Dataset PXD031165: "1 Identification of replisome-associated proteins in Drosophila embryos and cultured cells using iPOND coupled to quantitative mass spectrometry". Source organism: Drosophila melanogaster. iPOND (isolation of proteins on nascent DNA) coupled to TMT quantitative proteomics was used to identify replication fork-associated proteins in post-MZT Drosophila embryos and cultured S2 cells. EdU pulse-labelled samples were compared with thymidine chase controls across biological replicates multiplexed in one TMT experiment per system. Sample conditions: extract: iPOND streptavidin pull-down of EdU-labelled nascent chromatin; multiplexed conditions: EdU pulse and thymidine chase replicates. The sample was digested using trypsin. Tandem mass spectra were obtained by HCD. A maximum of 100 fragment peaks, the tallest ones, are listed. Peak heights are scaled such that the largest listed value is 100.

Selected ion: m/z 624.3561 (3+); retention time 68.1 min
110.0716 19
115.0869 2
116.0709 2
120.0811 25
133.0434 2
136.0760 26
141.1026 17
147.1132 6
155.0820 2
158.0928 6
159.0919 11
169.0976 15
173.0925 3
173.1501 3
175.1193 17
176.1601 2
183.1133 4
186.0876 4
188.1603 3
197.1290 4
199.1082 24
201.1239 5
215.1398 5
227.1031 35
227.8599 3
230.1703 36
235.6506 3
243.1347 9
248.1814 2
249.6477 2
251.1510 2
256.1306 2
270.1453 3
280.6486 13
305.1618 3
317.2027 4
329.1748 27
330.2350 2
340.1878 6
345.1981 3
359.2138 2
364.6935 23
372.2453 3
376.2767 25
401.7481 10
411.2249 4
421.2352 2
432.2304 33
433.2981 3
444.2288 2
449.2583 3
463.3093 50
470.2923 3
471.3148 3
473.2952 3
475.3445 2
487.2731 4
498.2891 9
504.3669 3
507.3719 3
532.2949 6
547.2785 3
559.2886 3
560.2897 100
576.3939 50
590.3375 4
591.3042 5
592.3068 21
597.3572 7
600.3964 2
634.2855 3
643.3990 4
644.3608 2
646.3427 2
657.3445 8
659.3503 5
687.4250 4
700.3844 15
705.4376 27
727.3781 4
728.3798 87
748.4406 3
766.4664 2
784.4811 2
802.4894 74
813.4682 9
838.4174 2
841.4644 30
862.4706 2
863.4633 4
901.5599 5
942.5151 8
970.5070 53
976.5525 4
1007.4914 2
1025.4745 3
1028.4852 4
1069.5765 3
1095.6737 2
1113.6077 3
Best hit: (+229.16)-SDQPAIEVPELSK(+229.16) [confident]
PTMs: a TMT 6/10/11-plex tag on the N-terminus and a TMT 6/10/11-plex tag on K13 | Monoisotopic mass: 1870.0453 Da | Intensity explained: 68% | Cleavages seen: 12 of 12 | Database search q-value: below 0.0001 | Protein's organism: Drosophila melanogaster | Measured neutral mass: 1870.046 Da
Peak annotations:
ion	m/z
y1	376.2767
y2	463.3093
y3	576.3939
y4	705.4376
y5	802.4894
y5++	401.7481
y6	901.5599
b1	317.2027
b2	432.2304
b3	560.2897
b4	657.3445
b5	728.3798
b6	841.4644
b7	970.5070
b8	1069.5765
y4-H2O	687.4250
y5-H2O	784.4811
a3	532.2949
a5	700.3844
a6	813.4682
a7	942.5151
int. PA-CO	141.1026
int. PA	169.0976
int. LS-H2O	183.1133
int. VP	197.1290
int. PE-CO	199.1082
int. LS	201.1239
int. IE-CO	215.1398
int. PE	227.1031
int. IE	243.1347
int. PEL	340.1878
int. PAIE	411.2249
tag ion	230.1703